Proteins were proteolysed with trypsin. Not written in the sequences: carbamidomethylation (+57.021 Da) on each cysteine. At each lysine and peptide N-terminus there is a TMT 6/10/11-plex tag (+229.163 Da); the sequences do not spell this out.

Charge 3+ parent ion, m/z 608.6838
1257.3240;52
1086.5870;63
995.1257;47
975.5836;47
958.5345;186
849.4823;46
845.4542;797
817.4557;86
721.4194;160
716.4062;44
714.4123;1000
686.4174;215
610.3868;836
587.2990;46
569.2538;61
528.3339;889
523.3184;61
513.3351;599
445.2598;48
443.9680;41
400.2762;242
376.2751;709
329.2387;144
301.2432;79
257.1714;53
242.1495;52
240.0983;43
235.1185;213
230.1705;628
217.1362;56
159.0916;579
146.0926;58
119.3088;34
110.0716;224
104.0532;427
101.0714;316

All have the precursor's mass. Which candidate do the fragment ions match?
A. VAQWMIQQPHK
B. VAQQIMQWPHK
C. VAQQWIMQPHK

Candidate A: VAQWMIQQPHK. How many b and y ions does each candidate match? 11 for A, 7 for B and 8 for C.

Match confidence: confident, 99%
Peaks accounted for: immonium Q = 101.0714; immonium M = 104.0532; immonium H = 110.0716; immonium W = 159.0916; intact tag = 230.1705; int. PH = 235.1185; int. IQ = 242.1495; y2++ = 257.1714; a1 = 301.2432; b1 = 329.2387; y1 = 376.2751; b2 = 400.2762; y2 = 513.3351; b3 = 528.3339; y3 = 610.3868; a4 = 686.4174; b4 = 714.4123; y4-NH3 = 721.4194; a5 = 817.4557; b5 = 845.4542; y5-NH3 = 849.4823; b6 = 958.5345; b7 = 1086.5870